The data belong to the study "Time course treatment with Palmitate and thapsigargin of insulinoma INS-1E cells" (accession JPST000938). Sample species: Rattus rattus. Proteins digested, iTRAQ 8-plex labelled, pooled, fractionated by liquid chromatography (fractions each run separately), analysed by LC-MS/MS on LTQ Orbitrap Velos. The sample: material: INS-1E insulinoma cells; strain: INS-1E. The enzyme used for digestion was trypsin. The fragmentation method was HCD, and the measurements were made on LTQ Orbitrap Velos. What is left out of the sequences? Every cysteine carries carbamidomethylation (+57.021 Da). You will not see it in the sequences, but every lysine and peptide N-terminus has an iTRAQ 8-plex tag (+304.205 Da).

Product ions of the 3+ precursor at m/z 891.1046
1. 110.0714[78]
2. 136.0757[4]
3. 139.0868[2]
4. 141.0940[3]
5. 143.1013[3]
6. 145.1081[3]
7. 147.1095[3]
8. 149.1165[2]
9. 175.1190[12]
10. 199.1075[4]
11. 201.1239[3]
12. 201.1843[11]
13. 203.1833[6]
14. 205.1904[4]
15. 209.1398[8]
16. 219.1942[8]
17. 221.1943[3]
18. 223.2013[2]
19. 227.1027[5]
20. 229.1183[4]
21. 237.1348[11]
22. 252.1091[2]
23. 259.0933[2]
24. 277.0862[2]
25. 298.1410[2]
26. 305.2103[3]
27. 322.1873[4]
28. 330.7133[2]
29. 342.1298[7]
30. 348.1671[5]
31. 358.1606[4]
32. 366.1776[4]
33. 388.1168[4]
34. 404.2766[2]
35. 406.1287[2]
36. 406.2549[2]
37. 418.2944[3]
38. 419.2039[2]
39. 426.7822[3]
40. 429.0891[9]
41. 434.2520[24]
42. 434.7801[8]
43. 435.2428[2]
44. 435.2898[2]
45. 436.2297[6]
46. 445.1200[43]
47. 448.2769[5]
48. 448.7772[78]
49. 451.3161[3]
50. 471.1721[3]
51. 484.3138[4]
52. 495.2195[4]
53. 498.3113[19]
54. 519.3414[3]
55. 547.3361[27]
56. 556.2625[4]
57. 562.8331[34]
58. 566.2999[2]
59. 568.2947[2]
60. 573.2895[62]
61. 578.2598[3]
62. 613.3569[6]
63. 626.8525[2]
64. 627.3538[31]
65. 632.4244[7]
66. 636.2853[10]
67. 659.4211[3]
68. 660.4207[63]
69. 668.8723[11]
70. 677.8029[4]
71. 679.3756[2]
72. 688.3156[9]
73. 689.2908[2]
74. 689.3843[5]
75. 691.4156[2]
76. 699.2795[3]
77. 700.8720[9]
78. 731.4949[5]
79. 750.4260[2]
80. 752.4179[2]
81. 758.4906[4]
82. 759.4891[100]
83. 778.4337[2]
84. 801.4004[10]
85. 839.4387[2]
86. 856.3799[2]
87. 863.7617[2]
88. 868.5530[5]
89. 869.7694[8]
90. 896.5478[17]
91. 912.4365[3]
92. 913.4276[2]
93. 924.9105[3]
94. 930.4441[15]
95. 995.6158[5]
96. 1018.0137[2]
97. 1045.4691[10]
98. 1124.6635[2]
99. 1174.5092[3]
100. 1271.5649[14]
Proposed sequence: ELLVHVEEM[+15.9949]PEDELDHNFR 0.99
Mods: oxidation on M9
Molecular formula: C109[13C]7H179N30[15N]O39S
Calculated mass: 2670.2902 Da
Bonds covered: 18 of 18
Residues the ladder does not order: none
Peak assignments:
110.0714	Imm-H
175.1190	y(1)
199.1075	internal PE-CO
201.1239	internal VE-CO
209.1398	internal VH-CO
227.1027	internal PE
229.1183	internal VE
237.1348	internal VH
252.1091	internal HN
259.0933	internal EE
277.0862	internal EM[+15.9949]
305.2103	tag ion
322.1873	y(2)
342.1298	internal PED
348.1671	internal HVE-H2O
358.1606	internal VEE
366.1776	internal HVE
388.1168	internal EEM[+15.9949]-H2O
406.1287	internal EEM[+15.9949]
406.2549	a(1)
419.2039	y(3)-NH3
434.2520	b(1)
436.2297	y(3)
448.7772	b(5)^2+
471.1721	internal PEDE
495.2195	internal HVEE
498.3113	b(6)^2+
519.3414	a(2)
547.3361	b(2)
556.2625	y(4)-NH3
562.8331	b(7)^2+
573.2895	y(4)
627.3538	b(8)^2+
632.4244	a(3)
636.2853	y(10)^2+
660.4207	b(3)
688.3156	y(5)
699.2795	internal PEDELD
700.8720	b(9)^2+
731.4949	a(4)
759.4891	b(4)
801.4004	y(6)
868.5530	a(5)
869.7694	precursor-CH4SO^3+
896.5478	b(5)
912.4365	y(7)-H2O
913.4276	y(7)-H2O isotope
930.4441	y(7)
995.6158	b(6)
1045.4691	y(8)
1124.6635	b(7)
1174.5092	y(9)
1271.5649	y(10)